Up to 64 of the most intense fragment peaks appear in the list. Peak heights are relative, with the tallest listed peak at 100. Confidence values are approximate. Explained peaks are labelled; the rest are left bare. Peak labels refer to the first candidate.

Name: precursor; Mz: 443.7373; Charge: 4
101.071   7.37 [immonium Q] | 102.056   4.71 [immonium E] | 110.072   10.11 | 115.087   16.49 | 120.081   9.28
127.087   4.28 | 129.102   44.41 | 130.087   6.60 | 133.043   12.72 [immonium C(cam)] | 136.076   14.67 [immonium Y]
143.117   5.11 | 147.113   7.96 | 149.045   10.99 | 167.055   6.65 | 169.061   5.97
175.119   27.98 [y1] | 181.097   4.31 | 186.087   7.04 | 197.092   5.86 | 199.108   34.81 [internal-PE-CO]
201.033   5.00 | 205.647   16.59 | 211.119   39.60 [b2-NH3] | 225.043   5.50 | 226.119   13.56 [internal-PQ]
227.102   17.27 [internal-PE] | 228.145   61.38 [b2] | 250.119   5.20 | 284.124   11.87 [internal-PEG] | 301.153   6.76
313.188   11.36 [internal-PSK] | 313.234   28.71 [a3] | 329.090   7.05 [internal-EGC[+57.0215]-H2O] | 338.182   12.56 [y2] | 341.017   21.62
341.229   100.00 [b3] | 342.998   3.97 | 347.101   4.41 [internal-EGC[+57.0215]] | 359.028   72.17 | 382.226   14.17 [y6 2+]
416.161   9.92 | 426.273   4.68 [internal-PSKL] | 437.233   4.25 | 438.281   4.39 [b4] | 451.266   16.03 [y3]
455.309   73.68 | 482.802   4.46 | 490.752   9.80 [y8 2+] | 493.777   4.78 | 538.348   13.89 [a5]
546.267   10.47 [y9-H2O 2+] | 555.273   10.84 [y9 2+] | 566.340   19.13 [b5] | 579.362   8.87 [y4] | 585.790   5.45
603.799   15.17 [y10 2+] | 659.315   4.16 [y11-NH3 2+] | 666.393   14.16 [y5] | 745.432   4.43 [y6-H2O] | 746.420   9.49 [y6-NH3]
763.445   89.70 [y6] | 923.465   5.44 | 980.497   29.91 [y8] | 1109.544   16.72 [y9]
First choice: ARLPQPEGC[+57.0215]PSKLYR - 99%
Modified residues: carbamidomethylation on C9
Calculated monoisotopic mass: 1770.9199 Da
Protein match: Inactive tyrosine-protein kinase 7 (PTK7, Q13308)
Species: Homo sapiens

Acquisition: Origin (species): Homo sapiens. Experimental condition: material: primary fibroblasts; treatment: untreated control; extract: cytoplasmic fraction; method: LC-MS/MS data-dependent, Q Exactive, label-free. The digesting enzyme was trypsin. Fragmentation | HCD.